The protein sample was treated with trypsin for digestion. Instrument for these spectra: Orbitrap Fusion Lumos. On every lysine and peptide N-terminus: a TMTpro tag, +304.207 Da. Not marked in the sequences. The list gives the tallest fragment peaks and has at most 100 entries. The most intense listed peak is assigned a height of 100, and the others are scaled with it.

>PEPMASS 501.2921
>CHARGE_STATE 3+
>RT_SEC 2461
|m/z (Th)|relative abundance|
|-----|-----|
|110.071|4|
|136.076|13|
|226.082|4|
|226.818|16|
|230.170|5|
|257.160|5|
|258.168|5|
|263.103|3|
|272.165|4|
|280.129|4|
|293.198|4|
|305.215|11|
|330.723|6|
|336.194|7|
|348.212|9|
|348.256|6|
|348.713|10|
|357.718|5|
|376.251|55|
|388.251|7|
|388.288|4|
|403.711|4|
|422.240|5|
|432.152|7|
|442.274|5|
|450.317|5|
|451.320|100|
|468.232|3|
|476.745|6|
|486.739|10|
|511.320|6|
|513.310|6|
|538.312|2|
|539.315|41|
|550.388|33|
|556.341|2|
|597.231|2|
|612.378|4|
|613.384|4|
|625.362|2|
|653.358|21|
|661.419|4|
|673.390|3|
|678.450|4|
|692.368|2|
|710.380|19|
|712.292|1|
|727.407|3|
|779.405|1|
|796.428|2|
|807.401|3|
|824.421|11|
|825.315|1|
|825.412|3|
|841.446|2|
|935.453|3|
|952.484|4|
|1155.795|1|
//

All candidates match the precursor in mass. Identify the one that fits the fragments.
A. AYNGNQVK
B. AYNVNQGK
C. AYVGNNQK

Option A, AYNGNQVK. Compare the matched b and y ions: 9 for A, 4 for B and 3 for C.

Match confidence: almost certain
Identified fragments: 136.076 = imm(Y); 305.215 = whole tag; 348.256 = a1; 376.251 = b1; 451.320 = y1; 511.320 = a2; 539.315 = b2; 550.388 = y2; 625.362 = a3; 653.358 = b3; 661.419 = y3-17; 678.450 = y3; 692.368 = b4-18; 710.380 = b4; 796.428 = a5; 807.401 = b5-17; 824.421 = b5; 935.453 = b6-17; 952.484 = b6